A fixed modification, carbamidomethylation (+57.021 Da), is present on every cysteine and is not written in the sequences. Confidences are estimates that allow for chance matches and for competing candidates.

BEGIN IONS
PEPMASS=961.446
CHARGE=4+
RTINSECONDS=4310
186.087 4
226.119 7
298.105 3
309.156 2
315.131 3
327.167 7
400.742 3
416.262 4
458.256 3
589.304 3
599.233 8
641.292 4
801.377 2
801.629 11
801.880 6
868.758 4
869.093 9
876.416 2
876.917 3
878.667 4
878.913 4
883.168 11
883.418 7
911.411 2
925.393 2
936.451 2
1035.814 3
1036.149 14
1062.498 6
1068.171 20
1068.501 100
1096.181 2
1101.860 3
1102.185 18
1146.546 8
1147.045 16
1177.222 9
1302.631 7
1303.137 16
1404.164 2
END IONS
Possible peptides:
- ANEPQTPPSDSDPSKPNSEITATGEDFDDRIDQLR, 90%
Mods: none; Elemental formula: C159H248N46O65; Intensity explained: 39%; Protein match: Uncharacterized protein (KIW84_066423, A0A9D5AB61); Protein positions: 33-67; Precursor neutral mass: 3841.755 Da
Peak annotations: 186.087 = b2; 298.105 = b3-NH3; 309.156 = internal-PQT-H2O; 315.131 = b3; 327.167 = internal-PQT; 400.742 = y6++; 416.262 = y3; 458.256 = y7++; 589.304 = y9++; 599.233 = internal-PPSDSD; 641.292 = b6; 868.758 = y23+++; 869.093 = y23+++ iso1; 876.416 = y15++; 876.917 = y15++ iso1; 1035.814 = y28+++; 1068.171 = y29+++; 1101.860 = y30+++; 1146.546 = y20++; 1147.045 = y20++ iso1; 1302.631 = y23++; 1303.137 = y23++ iso1

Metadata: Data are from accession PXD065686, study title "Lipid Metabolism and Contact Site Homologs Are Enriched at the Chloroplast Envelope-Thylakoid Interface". The sample material stems from Lathyrus oleraceus. Sample details: material: chloroplast membrane fraction; extract: sucrose gradient membrane fraction, in-gel tryptic digest. The protease here was trypsin. Spectra were acquired on Orbitrap Eclipse.